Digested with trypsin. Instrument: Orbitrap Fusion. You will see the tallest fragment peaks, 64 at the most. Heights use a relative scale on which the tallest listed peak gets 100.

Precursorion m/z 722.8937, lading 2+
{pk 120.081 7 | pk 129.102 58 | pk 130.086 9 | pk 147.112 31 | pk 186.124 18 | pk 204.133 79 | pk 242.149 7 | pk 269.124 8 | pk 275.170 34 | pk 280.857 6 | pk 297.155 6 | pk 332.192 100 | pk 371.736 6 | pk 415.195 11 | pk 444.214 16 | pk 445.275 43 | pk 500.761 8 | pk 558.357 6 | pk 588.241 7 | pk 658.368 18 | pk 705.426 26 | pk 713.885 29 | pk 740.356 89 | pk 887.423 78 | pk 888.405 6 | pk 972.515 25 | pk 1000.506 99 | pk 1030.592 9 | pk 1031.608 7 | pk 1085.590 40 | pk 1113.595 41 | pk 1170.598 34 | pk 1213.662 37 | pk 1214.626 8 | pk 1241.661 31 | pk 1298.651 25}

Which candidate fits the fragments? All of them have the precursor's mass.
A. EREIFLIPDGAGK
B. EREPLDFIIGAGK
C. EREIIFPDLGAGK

B = EREPLDFIIGAGK.

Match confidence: almost certain, 99%
Annotated peaks: y(1) (147.112); y(2) (204.133); y(3) (275.170); y(4) (332.192); y(5) (445.275); y(6) (558.357); y(7) (705.426); y(10) (1030.592); y(12)++ (658.368); b(3) (415.195); b(6) (740.356); b(7) (887.423); b(7)++ (444.214); b(8) (1000.506); b(8)++ (500.761); b(9) (1113.595); b(10) (1170.598); b(11) (1241.661); b(12) (1298.651); y(1)-H2O (129.102); y(1)-NH3 (130.086); y(2)-H2O (186.124); b(2)-NH3 (269.124); a(8) (972.515); a(9) (1085.590); prec-H2O++ (713.885); internal-IGA (242.149); imm. F (120.081)